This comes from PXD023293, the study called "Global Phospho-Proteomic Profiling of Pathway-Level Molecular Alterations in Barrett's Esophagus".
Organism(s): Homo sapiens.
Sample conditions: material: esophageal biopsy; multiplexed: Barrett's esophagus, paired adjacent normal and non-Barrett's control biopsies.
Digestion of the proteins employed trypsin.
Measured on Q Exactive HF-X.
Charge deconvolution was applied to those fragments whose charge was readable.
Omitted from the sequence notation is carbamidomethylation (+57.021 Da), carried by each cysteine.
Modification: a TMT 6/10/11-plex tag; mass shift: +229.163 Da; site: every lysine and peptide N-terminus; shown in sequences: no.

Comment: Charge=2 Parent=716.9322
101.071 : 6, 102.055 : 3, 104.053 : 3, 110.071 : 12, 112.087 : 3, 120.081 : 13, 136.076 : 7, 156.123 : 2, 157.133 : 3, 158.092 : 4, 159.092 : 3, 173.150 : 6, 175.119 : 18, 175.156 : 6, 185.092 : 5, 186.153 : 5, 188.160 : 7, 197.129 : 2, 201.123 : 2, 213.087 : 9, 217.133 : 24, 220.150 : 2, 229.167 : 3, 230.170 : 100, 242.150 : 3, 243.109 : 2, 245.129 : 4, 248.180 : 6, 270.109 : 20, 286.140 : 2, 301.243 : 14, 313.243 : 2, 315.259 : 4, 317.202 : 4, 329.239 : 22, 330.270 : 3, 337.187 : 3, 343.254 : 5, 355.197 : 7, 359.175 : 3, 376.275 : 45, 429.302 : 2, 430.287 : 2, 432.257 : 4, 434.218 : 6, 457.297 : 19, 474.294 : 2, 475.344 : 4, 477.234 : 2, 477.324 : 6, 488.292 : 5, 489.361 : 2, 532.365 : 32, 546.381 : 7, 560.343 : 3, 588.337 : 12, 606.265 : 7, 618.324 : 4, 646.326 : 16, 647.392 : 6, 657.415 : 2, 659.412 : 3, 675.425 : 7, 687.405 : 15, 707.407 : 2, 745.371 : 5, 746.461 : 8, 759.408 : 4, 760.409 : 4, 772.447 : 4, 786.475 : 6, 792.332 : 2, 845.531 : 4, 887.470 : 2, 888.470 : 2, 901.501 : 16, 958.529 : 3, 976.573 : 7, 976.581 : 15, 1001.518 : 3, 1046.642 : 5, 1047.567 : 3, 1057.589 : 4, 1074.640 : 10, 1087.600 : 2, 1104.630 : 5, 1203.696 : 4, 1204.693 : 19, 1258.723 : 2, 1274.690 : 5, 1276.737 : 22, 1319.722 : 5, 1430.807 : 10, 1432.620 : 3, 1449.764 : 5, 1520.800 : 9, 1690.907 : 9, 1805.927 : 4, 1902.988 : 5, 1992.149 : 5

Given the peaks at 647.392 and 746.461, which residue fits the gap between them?
A difference of 99.069 is observed; it matches valine (V), residue mass 99.068.

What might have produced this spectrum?
VQMVVDGVK
Match confidence: firm
Could also be: none close

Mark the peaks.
{"101.071": "Imm-Q", "104.053": "Imm-M", "230.170": "intact tag", "301.243": "a1", "329.239": "b1", "359.175": "int QMV", "376.275": "y1", "429.302": "a2", "457.297": "b2", "475.344": "y2", "532.365": "y3", "560.343": "a3", "588.337": "b3", "647.392": "y4", "659.412": "a4", "687.405": "b4", "746.461": "y5", "786.475": "b5", "845.531": "y6", "901.501": "b6", "958.529": "b7", "976.573": "y7", "1057.589": "b8", "1087.600": "y8-NH3", "1104.630": "y8"}

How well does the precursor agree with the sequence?
That is an error of -1.9 ppm, since the calculated m/z is 716.9335.